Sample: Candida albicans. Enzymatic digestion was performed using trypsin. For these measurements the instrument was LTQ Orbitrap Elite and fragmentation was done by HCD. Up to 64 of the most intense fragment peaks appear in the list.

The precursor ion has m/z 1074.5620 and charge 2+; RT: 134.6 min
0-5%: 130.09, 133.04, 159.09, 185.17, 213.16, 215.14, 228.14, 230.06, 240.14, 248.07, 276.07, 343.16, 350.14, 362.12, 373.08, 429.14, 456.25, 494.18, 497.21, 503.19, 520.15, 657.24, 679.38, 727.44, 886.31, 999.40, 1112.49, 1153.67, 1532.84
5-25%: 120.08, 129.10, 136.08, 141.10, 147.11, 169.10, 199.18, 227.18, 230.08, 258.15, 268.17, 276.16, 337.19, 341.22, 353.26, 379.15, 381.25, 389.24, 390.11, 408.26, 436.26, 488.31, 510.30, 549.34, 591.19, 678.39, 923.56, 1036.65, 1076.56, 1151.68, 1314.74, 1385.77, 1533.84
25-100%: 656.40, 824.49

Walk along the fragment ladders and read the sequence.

With a charge of 2+, the precursor at m/z 1074.5620 amounts to 2147.109 Da as a neutral molecule.

y ladder from the C-terminus, baseline water + proton = 19.018:
y1 147.11: +128.09 = K
y2 276.16: +129.05 = E
y3 389.24: +113.08 = L/I
y4 488.31: +99.07 = V
y6 656.40: +168.09 = a gap that may be A + P (this step gives no order)
y7 727.44: +71.04 = A
y8 824.49: +97.05 = P
y9 923.56: +99.07 = V
y10 1036.65: +113.09 = L/I
y11 1151.68: +115.03 = D
y12 1314.74: +163.06 = Y
y13 1385.77: +71.03 = A
y14 1532.84: +147.07 = F
Mass difference, last y ion to MH+: 615.28 = residues not identified by this step

With a proton (1.007) as the starting point, the b ladder from the N-terminus reads:
b2 227.18: +226.17 = maybe L/I + L/I
b3 341.22: +114.04 = N
b4 456.25: +115.03 = maybe D
b(n) 1112.49: +656.24 = residues not identified by this step

Between the cleavages of b 456.25 and y 1532.84, by the precursor mass: 160.03 = C(+57.02)

Sequence with mass gaps: <226.17>N<115.03>C(cam)FAYDLVPA<168.09>VLEK. I and L are not distinguished.

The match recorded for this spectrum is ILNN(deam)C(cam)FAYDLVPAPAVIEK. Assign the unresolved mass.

IL accounts for the 226.17 gap (calc. 226.168).
N(deam) accounts for the 115.03 gap (calc. 115.027).
PA accounts for the 168.09 gap (calc. 168.090).
The peptide's calculated mass is 2147.097 Da.

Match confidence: fairly confident
Annotation: 120.08 = imm. F, 129.10 = y1-18, 130.09 = y1-17, 133.04 = imm. C(cam), 136.08 = imm. Y, 141.10 = PA-28 internal, 147.11 = y1, 169.10 = PA internal, 185.17 = LV-28 internal, 199.18 = a2, 213.16 = LV internal, 227.18 = b2, 228.14 = LN internal, 230.08 = NN(deam) internal, 240.14 = APA internal, 248.07 = N(deam)C(cam)-28 internal, 258.15 = y2-18, 268.17 = VPA internal, 276.07 = N(deam)C(cam) internal, 276.16 = y2, 337.19 = PAPA internal, 341.22 = b3, 343.16 = LNN(deam) internal, 350.14 = AYD internal, 379.15 = C(cam)FA internal, 381.25 = LVPA internal, 389.24 = y3, 390.11 = NN(deam)C(cam) internal, 436.26 = PAPAV internal, 456.25 = b4, 488.31 = y4, 494.18 = N(deam)C(cam)FA internal, 497.21 = FAYD internal, 503.19 = LNN(deam)C(cam) internal, 510.30 = PAVIE internal, 549.34 = PAPAVI internal, 656.40 = y6, 727.44 = y7, 824.49 = y8, 923.56 = y9, 1036.65 = y10, 1112.49 = b9, 1151.68 = y11, 1314.74 = y12, 1385.77 = y13, 1532.84 = y14, 1533.84 = y14 isotope